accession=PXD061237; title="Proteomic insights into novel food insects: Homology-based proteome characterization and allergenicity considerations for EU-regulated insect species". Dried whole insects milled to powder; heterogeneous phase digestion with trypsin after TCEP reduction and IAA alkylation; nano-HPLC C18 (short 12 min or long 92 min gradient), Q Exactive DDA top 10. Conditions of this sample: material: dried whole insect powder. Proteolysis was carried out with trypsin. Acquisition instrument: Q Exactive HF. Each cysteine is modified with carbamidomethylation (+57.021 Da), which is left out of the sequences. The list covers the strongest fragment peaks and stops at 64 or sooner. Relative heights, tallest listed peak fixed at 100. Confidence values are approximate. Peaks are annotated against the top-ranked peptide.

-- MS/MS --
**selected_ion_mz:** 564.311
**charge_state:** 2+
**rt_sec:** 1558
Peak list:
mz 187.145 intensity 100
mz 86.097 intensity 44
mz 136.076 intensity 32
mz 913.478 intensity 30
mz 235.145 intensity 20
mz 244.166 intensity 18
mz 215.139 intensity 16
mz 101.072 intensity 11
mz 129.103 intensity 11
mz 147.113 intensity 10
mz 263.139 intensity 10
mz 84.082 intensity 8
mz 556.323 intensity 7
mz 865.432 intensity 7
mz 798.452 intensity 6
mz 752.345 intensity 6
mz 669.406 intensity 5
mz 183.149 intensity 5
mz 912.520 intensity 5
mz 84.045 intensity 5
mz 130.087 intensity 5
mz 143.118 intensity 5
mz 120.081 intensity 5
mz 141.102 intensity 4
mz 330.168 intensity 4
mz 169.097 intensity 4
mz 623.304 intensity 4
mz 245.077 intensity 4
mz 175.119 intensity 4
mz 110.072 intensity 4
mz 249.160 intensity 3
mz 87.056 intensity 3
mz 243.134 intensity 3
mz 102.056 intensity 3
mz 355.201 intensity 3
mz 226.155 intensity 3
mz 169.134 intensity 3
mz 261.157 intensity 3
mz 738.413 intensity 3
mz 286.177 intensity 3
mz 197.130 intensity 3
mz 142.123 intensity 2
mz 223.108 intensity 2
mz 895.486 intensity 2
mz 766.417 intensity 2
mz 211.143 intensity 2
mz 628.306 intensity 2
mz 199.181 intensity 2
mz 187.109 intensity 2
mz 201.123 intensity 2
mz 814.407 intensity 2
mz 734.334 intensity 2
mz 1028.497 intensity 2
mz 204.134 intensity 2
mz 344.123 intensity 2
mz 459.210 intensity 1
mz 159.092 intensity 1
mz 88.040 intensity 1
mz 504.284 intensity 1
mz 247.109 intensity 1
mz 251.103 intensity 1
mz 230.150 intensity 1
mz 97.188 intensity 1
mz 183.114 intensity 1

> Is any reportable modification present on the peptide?
No modification to report.

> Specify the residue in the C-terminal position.
The residue is valine (V).

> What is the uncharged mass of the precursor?
1126.607 Da = 2 × (m/z − 1.00728).

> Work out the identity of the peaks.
{"y3 +PAV": 286.177, "y5 +NR": 556.323, "y6 +I": 669.406, "y7 +E": 798.452, "y8 +D": 913.478, "b2 +TI": 215.139, "b3 +D": 330.168, "b4 +E": 459.210, "b2-H2O": 197.130, "a2": 187.145, "int PA-CO": 141.102, "int PA": 169.097, "int EI": 243.134, "int DE": 245.077, "imm. E-H2O": 84.045, "imm. L/I": 86.097, "imm. N": 87.056, "imm. D": 88.040, "imm. E": 102.056}

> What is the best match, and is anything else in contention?
TIDEINRPAV
Assignment confidence: 0.99
Other possibilities: n/a
Probable second peptide in the scan: VYIESYEPK (2+, m/z 564.29): y1 147.113, y2 244.166, b2 263.139, y5 623.304, y6 752.345, y7 865.432, y8 1028.497